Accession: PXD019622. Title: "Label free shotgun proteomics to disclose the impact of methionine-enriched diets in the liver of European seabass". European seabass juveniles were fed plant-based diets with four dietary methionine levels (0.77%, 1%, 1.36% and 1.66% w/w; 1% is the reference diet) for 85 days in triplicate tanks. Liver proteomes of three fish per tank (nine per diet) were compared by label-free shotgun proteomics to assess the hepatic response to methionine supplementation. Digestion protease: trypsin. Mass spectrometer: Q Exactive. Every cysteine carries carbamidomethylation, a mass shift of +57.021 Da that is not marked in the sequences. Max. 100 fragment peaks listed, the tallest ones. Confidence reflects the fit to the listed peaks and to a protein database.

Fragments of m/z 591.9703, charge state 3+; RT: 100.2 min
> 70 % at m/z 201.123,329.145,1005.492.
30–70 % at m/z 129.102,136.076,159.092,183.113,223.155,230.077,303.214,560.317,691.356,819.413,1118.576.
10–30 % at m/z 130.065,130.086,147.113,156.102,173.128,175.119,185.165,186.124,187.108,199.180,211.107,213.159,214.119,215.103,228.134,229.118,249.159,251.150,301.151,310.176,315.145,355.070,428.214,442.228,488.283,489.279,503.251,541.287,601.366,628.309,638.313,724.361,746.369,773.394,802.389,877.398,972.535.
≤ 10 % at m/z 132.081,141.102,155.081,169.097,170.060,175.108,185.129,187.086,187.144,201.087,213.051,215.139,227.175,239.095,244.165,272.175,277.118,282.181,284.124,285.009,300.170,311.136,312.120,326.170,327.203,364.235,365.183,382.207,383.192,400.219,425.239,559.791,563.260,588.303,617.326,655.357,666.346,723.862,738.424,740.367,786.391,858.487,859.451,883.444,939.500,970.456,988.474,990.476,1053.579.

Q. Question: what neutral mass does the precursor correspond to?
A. 1772.889 Da, the result of (m/z minus 1.00728) times 3.

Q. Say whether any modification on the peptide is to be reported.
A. Modifications to report: none.

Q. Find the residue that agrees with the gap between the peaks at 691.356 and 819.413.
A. gap=128.057; residue=glutamine (Q); residue mass=128.059

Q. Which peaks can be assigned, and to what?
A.
| m/z | ion |
|---|---|
| 129.102 | y1-H2O |
| 130.086 | y1-NH3 |
| 147.113 | y1 |
| 159.092 | imm W |
| 201.123 | a2 |
| 211.107 | b2-H2O |
| 229.118 | b2 |
| 303.214 | y2 |
| 310.176 | b3-H2O |
| 327.203 | int NVL |
| 329.145 | int VDN |
| 428.214 | int VVDN |
| 442.228 | int DNVL |
| 489.279 | y4 |
| 503.251 | y8^2 |
| 559.791 | y9^2 |
| 560.317 | y5 |
| 638.313 | b6-H2O |
| 666.346 | y11^2 |
| 691.356 | y6 |
| 723.862 | y12^2 |
| 773.394 | y13^2 |
| 802.389 | y7-NH3 |
| 819.413 | y7 |
| 988.474 | y8-NH3 |
| 1005.492 | y8 |
| 1118.576 | y9 |

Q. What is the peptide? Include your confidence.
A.
1. EVVDNVLWQMAADRK (0.99)

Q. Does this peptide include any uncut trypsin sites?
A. Yes: after R14 (1 in all).

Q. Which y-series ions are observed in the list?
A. y1, y2, y4, y5, y6, y7, y8, y9, y11, y12 and y13.

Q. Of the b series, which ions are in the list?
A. b2.